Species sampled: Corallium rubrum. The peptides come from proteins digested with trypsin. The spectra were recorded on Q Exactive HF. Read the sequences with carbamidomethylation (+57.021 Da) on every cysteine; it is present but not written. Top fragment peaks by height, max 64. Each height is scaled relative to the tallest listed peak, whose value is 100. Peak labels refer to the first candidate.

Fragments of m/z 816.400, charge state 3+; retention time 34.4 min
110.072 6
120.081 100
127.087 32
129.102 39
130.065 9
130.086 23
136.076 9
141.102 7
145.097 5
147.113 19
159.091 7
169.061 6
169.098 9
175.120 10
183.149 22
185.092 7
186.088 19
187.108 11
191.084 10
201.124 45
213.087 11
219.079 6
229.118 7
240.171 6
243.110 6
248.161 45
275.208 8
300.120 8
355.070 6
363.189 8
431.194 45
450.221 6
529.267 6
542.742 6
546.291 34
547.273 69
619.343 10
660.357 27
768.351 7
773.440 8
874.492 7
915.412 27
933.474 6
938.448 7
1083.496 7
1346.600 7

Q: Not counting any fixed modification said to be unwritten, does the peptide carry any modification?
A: Yes, oxidation on M1 and deamidation on N20.

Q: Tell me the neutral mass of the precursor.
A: Result 2446.178 Da; calc: (m/z − 1.00728) × 3.

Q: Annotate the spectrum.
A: y1 +K 147.11, y2 +T 248.16, y3 +N(deam) 363.19, y4 +S 450.22, y5 +P 547.27, y6 +L 660.36, y7 +L 773.44, y8 +T 874.49, b2 +M(ox)A 219.08, b7 768.35, b8 +F 915.41, b10 +PA 1083.50, y1-H2O 129.10, y1-NH3 130.09, y5-H2O 529.27, a2 191.08, internal PA-CO 141.10, internal PA 169.10, internal PS 185.09, internal GQ 186.09, internal VE-CO 201.12, internal VE 229.12, internal PSN(deam) 300.12, internal PAFD 431.19, imm(H) 110.07, imm(F) 120.08

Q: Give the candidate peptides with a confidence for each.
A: M(ox)AGQVHQFPAFDVETLLPSN(deam)TK
P(correct): 95%
Other candidates: MAGQVH(ox)QFPAFDVETLLPSN(deam)TK, 5%
The fragments leave the site open.

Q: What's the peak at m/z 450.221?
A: m/z 450.221 is identified as y4, representing the last 4 residues (SNTK), charge 1+.